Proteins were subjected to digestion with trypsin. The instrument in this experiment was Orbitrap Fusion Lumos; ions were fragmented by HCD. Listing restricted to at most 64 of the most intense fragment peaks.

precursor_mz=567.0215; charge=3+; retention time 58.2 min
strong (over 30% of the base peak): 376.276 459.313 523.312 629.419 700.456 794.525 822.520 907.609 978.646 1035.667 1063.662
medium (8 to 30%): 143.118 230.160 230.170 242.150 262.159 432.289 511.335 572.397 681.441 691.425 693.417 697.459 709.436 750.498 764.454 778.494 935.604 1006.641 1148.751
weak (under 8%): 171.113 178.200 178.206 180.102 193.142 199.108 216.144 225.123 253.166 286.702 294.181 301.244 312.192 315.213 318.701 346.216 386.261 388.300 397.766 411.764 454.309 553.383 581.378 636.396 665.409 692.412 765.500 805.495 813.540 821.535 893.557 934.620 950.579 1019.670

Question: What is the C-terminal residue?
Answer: That is lysine (K).

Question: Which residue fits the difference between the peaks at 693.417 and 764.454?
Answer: A gap of 71.037 fits alanine (A), residue mass 71.037.

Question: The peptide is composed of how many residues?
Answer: The peptide has 13 residues.

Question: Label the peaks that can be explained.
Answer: 143.118 -> int GI-28 | 171.113 -> int GI | 199.108 -> int PT | 225.123 -> b2-17 | 230.160 -> y2-64(2+) | 230.170 -> intact tag | 242.150 -> b2 | 262.159 -> y2(2+) | 286.702 -> y3-64(2+) | 294.181 -> int PTL-18 | 312.192 -> int PTL | 318.701 -> y3(2+) | 346.216 -> b6-18(2+) | 376.276 -> y1 | 411.764 -> b7(2+) | 459.313 -> y2-64 | 511.335 -> b4 | 523.312 -> y2 | 572.397 -> y3-64 | 629.419 -> y4-64 | 636.396 -> y3 | 681.441 -> a6 | 691.425 -> b6-18 | 692.412 -> b6-17 | 693.417 -> y4 | 700.456 -> y5-64 | 709.436 -> b6 | 764.454 -> y5 | 794.525 -> a7 | 805.495 -> b7-17 | 813.540 -> y6-64 | 822.520 -> b7 | 907.609 -> a8 | 935.604 -> b8 | 978.646 -> a9 | 1006.641 -> b9 | 1035.667 -> a10 | 1063.662 -> b10

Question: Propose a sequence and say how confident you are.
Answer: LQLRPTLIAGIM[Oxidation]K[TMT6plex]
Confidence: near certain, 99%

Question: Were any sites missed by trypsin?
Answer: It has none.

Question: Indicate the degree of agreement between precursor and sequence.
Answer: The error is -0.1 ppm, given a calculated m/z of 567.0216.

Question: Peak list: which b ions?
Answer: b2, b4, b6, b7, b8, b9 and b10.